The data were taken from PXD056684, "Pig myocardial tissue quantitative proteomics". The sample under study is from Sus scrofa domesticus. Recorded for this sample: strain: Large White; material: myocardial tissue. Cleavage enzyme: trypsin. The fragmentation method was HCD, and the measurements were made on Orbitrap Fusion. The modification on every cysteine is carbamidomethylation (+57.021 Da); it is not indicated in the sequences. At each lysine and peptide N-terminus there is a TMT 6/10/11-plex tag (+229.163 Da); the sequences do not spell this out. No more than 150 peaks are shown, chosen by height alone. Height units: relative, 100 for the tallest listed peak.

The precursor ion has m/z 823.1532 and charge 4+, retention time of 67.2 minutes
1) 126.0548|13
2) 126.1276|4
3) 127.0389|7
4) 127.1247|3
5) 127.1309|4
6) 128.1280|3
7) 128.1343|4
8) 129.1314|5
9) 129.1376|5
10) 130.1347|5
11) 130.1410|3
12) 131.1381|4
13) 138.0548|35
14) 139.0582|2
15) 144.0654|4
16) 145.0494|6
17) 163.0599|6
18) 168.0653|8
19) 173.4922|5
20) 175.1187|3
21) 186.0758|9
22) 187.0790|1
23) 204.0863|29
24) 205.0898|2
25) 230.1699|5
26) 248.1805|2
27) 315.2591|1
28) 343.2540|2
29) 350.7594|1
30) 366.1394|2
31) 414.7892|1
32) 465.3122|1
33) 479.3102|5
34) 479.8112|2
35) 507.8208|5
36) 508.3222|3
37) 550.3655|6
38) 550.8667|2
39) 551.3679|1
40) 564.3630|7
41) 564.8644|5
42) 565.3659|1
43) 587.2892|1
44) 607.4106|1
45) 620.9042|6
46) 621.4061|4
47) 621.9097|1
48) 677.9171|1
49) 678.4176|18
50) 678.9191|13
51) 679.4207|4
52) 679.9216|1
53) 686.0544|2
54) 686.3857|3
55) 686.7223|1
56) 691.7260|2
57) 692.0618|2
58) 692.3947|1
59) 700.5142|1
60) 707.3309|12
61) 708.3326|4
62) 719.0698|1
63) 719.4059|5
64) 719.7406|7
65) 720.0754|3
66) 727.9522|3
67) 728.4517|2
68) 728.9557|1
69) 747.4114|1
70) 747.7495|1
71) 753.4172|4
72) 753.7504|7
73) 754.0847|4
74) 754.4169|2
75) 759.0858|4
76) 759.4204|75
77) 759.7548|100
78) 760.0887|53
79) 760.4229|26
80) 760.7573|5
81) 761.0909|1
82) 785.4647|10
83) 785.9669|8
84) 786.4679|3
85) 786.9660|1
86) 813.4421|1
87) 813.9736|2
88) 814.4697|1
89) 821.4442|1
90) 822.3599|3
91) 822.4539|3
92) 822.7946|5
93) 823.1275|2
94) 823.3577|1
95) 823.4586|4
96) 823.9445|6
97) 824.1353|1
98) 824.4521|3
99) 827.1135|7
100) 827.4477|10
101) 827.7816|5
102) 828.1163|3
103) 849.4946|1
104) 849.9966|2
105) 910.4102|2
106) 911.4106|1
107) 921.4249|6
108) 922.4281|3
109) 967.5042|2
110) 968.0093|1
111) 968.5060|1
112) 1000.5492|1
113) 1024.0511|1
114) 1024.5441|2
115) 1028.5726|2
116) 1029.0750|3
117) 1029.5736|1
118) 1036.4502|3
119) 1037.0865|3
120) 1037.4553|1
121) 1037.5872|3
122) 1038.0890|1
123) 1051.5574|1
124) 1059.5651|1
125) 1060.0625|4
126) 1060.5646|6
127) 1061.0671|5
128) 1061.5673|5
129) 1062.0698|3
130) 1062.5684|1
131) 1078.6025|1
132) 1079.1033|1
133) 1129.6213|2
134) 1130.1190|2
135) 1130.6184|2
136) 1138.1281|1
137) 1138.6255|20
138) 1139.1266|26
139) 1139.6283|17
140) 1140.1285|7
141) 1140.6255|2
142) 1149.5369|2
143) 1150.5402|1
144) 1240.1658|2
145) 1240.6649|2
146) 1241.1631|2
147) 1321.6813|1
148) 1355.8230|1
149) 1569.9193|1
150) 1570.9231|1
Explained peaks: 175.1187 (y(1) +R), 343.2540 (b(1) +I), 700.5142 (b(2) +K), 350.7594 (b(2)(2+)), 414.7892 (b(3)(2+) +Q), 479.3102 (b(4)(2+) +E), 507.8208 (b(5)(2+) +G), 564.3630 (b(6)(2+) +I), 620.9042 (b(7)(2+) +L), 1355.8230 (b(8) +D), 678.4176 (b(8)(2+)), 727.9522 (b(9)(2+) +V), 1569.9193 (b(10) +D), 785.4647 (b(10)(2+)), 813.9736 (b(11)(2+) +G), 849.4946 (b(12)(2+) +A), 315.2591 (a(1)), 138.0548 (ox HexNAc fragment), 144.0654 (ox HexNAc fragment), 168.0653 (ox HexNAc-2H2O), 186.0758 (ox HexNAc-H2O), 204.0863 (ox HexNAc), 366.1394 (ox HexHexNAc), 691.7260 (Y0(3+)), 759.4204 (Y1(3+)), 827.1135 (Y2(3+)), 1037.0865 (Y0(2+)), 1138.6255 (Y1(2+)), 1240.1658 (Y2(2+)), 230.1699 (whole tag), 126.1276 (reporter ion), 127.1247 (reporter ion), 127.1309 (reporter ion), 128.1280 (reporter ion), 128.1343 (reporter ion), 129.1314 (reporter ion), 129.1376 (reporter ion), 130.1347 (reporter ion), 130.1410 (reporter ion), 131.1381 (reporter ion), 139.0582 (ox HexNAc fragment+i), 187.0790 (ox HexNAc-H2O+i), 205.0898 (ox HexNAc+i), 479.8112 (b(4)(2+)+i), 508.3222 (b(5)(2+)+i), 564.8644 (b(6)(2+)+i), 565.3659 (b(6)(2+)+2i), 621.4061 (b(7)(2+)+i), 621.9097 (b(7)(2+)+2i), 678.9191 (b(8)(2+)+i), 679.4207 (b(8)(2+)+2i), 679.9216 (b(8)(2+)+3i), 692.0618 (Y0(3+)+i), 692.3947 (Y0(3+)+2i), 728.4517 (b(9)(2+)+i), 728.9557 (b(9)(2+)+2i), 759.7548 (Y1(3+)+i), 760.0887 (Y1(3+)+2i), 760.4229 (Y1(3+)+3i), 785.9669 (b(10)(2+)+i), 786.4679 (b(10)(2+)+2i), 786.9660 (b(10)(2+)+3i), 814.4697 (b(11)(2+)+i), 827.4477 (Y2(3+)+i), 827.7816 (Y2(3+)+2i), 828.1163 (Y2(3+)+3i), 849.9966 (b(12)(2+)+i), 1037.5872 (Y0(2+)+i), 1038.0890 (Y0(2+)+2i), 1139.1266 (Y1(2+)+i), 1139.6283 (Y1(2+)+2i), 1140.1285 (Y1(2+)+3i), 1240.6649 (Y2(2+)+i), 1241.1631 (Y2(2+)+2i), 1570.9231 (b(10)+i)
Sequence: IKQEGILDVDGASN(+1216.42)R (probable)
PTMs: an N-glycan of composition HexNAc2Hex5 on N14; Theoretical neutral mass: 3288.5860 Da; Intensity explained: 74%; Bonds covered: 13 of 14